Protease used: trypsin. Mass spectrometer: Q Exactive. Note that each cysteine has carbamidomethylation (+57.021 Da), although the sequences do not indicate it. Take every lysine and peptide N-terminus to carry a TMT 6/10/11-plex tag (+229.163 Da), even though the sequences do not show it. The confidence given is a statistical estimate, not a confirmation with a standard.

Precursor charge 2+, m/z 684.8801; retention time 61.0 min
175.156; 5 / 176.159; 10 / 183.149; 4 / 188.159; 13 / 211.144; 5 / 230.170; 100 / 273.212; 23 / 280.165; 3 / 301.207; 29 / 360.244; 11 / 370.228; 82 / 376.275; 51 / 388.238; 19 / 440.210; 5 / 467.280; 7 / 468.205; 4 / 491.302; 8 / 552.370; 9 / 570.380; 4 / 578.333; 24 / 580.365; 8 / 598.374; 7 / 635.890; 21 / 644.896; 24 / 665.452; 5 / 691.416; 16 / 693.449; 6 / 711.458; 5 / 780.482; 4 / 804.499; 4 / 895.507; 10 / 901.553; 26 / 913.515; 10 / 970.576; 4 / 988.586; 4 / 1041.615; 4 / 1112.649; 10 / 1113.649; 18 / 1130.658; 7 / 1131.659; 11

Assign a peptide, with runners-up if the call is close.
AS(+79.97)PLLSDK (confident, 99%)

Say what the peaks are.
183.149 = int(PL-28); 211.144 = int(PL); 230.170 = whole tag; 273.212 = a1; 301.207 = b1; 370.228 = b2-98; 376.275 = y1; 440.210 = a2; 467.280 = b3-98; 468.205 = b2; 491.302 = y2; 578.333 = y3; 580.365 = b4-98; 635.890 = parent-98^2; 691.416 = y4; 693.449 = b5-98; 780.482 = b6-98; 804.499 = y5; 895.507 = b7-98; 901.553 = y6; 970.576 = y7-98

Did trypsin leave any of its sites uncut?
No missed cleavages.